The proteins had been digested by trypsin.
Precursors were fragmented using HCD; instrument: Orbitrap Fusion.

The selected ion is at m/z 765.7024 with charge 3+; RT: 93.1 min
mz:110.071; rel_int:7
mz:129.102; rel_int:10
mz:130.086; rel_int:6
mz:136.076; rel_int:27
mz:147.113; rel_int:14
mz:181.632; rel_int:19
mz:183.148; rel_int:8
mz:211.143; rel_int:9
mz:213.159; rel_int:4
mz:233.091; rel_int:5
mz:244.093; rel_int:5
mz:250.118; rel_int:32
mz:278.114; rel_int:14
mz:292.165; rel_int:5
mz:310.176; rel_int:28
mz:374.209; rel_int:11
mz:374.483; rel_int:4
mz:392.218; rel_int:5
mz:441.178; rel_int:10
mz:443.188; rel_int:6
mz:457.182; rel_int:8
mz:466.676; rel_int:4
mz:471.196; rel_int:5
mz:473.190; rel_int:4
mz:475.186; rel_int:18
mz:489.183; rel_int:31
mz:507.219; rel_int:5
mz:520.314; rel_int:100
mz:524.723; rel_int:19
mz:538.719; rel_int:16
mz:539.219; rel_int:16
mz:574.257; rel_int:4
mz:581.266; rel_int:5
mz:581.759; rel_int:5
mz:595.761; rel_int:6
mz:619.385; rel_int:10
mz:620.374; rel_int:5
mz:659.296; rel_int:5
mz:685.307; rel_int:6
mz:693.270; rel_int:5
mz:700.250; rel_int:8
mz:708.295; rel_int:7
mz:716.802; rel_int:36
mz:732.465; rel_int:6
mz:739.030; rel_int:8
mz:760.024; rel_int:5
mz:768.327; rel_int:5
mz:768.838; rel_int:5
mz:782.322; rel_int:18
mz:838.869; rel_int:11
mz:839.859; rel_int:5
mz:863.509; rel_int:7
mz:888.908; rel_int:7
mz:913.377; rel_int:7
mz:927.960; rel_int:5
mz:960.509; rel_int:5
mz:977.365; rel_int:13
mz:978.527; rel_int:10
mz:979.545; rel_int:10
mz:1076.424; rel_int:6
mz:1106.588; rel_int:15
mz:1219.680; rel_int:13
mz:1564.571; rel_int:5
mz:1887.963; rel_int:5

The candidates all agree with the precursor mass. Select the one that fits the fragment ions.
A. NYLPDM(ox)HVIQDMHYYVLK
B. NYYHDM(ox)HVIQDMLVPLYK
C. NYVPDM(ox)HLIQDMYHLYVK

Pick B, NYYHDM(ox)HVIQDMLVPLYK. In terms of matched b and y ions, the counts are 2 for A, 21 for B and 2 for C.

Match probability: 0.99
Annotation:
y4+	520.314
b11++	716.802
a2+	250.118
b7++	489.183
y2+	310.176
immonium Y	136.076
b12++	782.322
b8++ isotope	539.219
b8++	538.719
y9+	1106.588
y1+	147.113
b2+	278.114
y10+	1219.680
b7+	977.365
b13++	838.869
internal PLY	374.209
y5+	619.385
y8+	978.527
b3+	441.178
y1-H2O+	129.102
internal PL	211.143
internal PL-CO	183.148
y7+	863.509
b11-NH3++	708.295
immonium H	110.071
y6+	732.465
y1-NH3+	130.086
b8+	1076.424
y15++	927.960
y2-H2O+	292.165
internal QD	244.093
y8-H2O+	960.509
b5+	693.270
precursor-NH3+++	760.024
b10++	659.296
internal VI	213.159